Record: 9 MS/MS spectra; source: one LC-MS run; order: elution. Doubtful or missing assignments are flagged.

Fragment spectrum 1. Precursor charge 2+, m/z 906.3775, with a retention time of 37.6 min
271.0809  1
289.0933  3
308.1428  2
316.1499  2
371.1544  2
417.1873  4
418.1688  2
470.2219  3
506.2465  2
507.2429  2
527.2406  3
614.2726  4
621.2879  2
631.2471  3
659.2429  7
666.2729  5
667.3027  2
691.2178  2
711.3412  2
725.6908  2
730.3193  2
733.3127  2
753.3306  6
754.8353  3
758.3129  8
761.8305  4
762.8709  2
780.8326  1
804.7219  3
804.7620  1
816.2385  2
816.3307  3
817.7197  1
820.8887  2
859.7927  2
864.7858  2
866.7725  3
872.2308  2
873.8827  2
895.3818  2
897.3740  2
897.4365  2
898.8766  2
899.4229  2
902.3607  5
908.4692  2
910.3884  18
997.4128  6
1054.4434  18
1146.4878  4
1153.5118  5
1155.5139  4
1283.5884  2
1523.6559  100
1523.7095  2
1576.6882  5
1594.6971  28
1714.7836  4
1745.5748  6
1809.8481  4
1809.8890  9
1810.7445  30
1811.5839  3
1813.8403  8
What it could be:
1. GC[Carbamidomethyl]APGSEVGSPFC[Carbamidomethyl]AQC[Carbamidomethyl]K, secure, 99%
Fragment assignments: 271.0809 b3-H2O; 289.0933 b3; 316.1499 int. SEV; 371.1544 int. PGSE; 418.1688 y3-NH3; 470.2219 int. PGSEV; 506.2465 y4; 631.2471 a7; 659.2429 b7; 666.2729 y5; 730.3193 a8; 753.3306 y14-H2O++; 758.3129 b8; 897.3740 prec-H2O++; 902.3607 b10; 910.3884 y7; 997.4128 y8; 1054.4434 y9; 1146.4878 b12; 1153.5118 y10; 1523.6559 y14; 1576.6882 y15-H2O; 1594.6971 y15

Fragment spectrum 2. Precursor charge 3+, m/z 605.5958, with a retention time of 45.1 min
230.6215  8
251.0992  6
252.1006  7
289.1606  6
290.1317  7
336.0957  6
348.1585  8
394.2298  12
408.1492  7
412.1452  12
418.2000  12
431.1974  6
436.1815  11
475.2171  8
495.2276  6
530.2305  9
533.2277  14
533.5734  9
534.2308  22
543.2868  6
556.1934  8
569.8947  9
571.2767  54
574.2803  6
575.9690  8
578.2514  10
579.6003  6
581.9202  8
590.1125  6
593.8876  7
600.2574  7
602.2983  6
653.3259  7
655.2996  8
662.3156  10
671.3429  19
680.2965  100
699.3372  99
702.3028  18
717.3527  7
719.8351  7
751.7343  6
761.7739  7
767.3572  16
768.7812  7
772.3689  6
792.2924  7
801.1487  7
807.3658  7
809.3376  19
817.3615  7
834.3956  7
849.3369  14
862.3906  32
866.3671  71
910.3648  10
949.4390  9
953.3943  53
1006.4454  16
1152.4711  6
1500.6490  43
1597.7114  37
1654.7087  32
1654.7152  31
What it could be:
1. RPWMQYSGEFDENR, probable, 90%
Fragment assignments: 251.0992 int. YS; 289.1606 y2; 418.2000 y3; 436.1815 int. QYSG; 475.2171 b7++; 533.2277 y4; 543.2868 a4; 571.2767 b4; 671.3429 a5; 680.2965 y5; 699.3372 b5; 809.3376 y6; 849.3369 y7-NH3; 862.3906 b6; 866.3671 y7; 949.4390 b7; 953.3943 y8; 1006.4454 b8

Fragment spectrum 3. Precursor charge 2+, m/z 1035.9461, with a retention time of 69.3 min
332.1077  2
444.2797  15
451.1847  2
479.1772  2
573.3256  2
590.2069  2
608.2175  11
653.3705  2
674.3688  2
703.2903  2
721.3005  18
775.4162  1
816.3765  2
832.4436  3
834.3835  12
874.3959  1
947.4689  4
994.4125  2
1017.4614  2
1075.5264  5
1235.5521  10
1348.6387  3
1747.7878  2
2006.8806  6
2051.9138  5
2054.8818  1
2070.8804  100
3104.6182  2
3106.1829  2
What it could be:
1. YC[Carbamidomethyl]KPM[Oxidation]C[Carbamidomethyl]NEGFDFAFLR, uncertain, 60%
Fragment assignments: 653.3705 y5; 874.3959 y14++; 1747.7878 y14; 2070.8804 prec

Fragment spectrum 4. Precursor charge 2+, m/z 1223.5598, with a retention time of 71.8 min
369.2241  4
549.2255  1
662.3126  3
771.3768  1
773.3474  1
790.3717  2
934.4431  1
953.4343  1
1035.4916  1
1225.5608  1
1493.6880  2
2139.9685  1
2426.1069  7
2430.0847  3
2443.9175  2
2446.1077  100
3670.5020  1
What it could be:
1. FTGNEIQYGQSWTYEC[Carbamidomethyl]LPPR, probable, 90%
Fragment assignments: 369.2241 y3; 549.2255 b5; 662.3126 b6; 771.3768 y6; 773.3474 b7-NH3; 790.3717 b7; 934.4431 y7; 953.4343 b8; 1035.4916 y8; 1493.6880 y12; 2446.1077 prec

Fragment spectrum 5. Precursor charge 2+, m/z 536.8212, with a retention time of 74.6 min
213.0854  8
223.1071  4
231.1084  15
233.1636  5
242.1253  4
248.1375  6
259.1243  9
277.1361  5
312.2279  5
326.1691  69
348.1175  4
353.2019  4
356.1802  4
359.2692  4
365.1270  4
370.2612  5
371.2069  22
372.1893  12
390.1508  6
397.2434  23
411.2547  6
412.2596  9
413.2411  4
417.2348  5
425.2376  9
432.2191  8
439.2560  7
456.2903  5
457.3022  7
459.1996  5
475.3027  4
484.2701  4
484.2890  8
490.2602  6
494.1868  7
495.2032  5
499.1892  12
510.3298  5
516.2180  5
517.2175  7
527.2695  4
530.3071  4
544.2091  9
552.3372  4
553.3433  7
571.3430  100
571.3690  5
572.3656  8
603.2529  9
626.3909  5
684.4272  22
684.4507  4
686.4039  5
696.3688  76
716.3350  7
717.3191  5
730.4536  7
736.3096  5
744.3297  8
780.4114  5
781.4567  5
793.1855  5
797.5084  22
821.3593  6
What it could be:
1. QFLLPDIVK, secure, 99%
Fragment assignments: 213.0854 int. PD; 248.1375 a2; 326.1691 int. LPD; 359.2692 y3; 371.2069 b3-H2O; 372.1893 b3-NH3; 425.2376 int. PDIV; 439.2560 int. LLPD; 456.2903 y4-H2O; 484.2890 b4-H2O; 553.3433 y5-H2O; 571.3430 y5; 684.4272 y6; 696.3688 b6-H2O; 797.5084 y7

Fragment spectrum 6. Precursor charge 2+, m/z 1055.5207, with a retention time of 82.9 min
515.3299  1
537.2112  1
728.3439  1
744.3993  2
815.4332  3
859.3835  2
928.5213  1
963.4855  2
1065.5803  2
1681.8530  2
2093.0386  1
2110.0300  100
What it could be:
1. ADIEGLEMWHLAGGDLNIR, probable, 90%
Fragment assignments: 515.3299 y4; 728.3439 b7; 744.3993 y7; 815.4332 y8; 859.3835 b8; 928.5213 y9; 1065.5803 y10; 1681.8530 y15; 2110.0300 prec

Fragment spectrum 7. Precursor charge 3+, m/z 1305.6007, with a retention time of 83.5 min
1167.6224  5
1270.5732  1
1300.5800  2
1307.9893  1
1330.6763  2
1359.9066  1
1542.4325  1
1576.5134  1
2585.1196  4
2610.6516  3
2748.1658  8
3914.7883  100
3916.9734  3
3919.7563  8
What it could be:
1. VPPEHSQAC[Carbamidomethyl]TTYSEDTDVSYGFLYPPELALSPESK, uncertain, 60%
Fragment assignments: 1167.6224 y11; 1330.6763 y12; 2585.1196 b23; 2748.1658 b24; 3914.7883 prec

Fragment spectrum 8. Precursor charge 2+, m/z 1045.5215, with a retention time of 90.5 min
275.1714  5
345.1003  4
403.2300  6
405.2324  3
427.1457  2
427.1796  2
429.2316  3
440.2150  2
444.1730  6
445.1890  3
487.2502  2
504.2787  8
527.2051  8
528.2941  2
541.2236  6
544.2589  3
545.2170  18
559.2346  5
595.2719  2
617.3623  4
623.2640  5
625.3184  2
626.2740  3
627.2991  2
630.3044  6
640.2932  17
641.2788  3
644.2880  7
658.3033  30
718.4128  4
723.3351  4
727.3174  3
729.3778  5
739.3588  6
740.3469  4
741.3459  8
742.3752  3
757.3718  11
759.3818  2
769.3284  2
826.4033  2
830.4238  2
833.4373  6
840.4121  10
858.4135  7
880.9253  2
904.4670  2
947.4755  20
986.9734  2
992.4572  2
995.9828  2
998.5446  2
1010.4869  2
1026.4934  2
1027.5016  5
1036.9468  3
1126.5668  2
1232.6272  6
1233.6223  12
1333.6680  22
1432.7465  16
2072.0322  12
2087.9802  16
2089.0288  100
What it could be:
1. VNDDTIVTWVNDTLTQAGK, secure, 99%
Fragment assignments: 275.1714 y3; 403.2300 y4; 427.1457 b4-NH3; 429.2316 int. DTIV; 444.1730 b4; 487.2502 y5-NH3; 504.2787 y5; 527.2051 b5-H2O; 545.2170 b5; 617.3623 y6; 640.2932 b6-H2O; 641.2788 b6-NH3; 658.3033 b6; 718.4128 y7; 729.3778 a7; 739.3588 b7-H2O; 740.3469 b7-NH3; 757.3718 b7; 830.4238 a8; 833.4373 y8; 840.4121 b8-H2O; 858.4135 b8; 947.4755 y9; 986.9734 y18-H2O++; 995.9828 y18++; 1026.4934 b9-H2O; 1232.6272 y11; 1333.6680 y12; 1432.7465 y13

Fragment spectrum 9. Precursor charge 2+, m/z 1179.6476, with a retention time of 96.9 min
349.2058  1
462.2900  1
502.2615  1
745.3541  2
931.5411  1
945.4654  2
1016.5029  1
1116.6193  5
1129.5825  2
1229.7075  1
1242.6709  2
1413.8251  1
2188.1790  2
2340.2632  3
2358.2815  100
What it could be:
1. LGPYAQDTVALLGQDLQLLTTK, probable, 90%
Fragment assignments: 349.2058 y3; 462.2900 y4; 502.2615 b5; 745.3541 b7; 931.5411 y8; 945.4654 b9; 1016.5029 b10; 1116.6193 y10; 1129.5825 b11; 1229.7075 y11; 1242.6709 b12; 1413.8251 y13; 2188.1790 y20; 2358.2815 prec

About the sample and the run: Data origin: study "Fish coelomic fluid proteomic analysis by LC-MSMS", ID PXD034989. Proteins were subjected to digestion with trypsin. The spectra were recorded on timsTOF Pro.